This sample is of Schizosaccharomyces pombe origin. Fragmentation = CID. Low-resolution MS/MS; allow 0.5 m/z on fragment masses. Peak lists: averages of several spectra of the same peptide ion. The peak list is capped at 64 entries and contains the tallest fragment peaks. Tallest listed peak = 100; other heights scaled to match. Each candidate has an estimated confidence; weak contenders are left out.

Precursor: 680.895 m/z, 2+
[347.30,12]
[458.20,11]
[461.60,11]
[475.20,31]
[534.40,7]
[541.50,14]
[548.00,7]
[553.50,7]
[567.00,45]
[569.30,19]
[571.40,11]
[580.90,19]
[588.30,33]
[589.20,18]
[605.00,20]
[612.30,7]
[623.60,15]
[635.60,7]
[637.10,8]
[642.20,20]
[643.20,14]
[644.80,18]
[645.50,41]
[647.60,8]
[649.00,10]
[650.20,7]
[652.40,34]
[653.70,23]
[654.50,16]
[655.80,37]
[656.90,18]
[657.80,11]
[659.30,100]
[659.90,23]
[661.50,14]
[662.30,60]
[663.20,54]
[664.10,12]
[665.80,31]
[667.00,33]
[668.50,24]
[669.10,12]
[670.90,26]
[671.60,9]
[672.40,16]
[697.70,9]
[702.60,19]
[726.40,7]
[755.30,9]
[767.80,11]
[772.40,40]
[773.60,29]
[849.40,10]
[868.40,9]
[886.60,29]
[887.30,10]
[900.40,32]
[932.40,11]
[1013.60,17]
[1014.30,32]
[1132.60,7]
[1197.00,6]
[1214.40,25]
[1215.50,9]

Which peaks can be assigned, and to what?
y3 (347.30), y4 (475.20), y5 (588.30), y6 (659.30), y7 (772.40), y8 (900.40), y9 (1013.60), y10++ (580.90), b8 (886.60), b9 (1014.30), y4-NH3 (458.20), y6-NH3 (642.20), b8-H2O (868.40), b5-H2O or y5-NH3 (571.40), b7-H2O or y7-NH3 (755.30)

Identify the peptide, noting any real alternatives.
LSFLQLALQAEK
Estimated probability: 99%

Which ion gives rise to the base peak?
m/z 659.30 represents y6, namely the last 6 residues (ALQAEK), charge 1+.

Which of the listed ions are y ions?
y3, y4, y5, y6, y7, y8, y9 and y10.

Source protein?
Chitin synthase regulatory factor 2 (chr2, O94486), residues 178 to 189.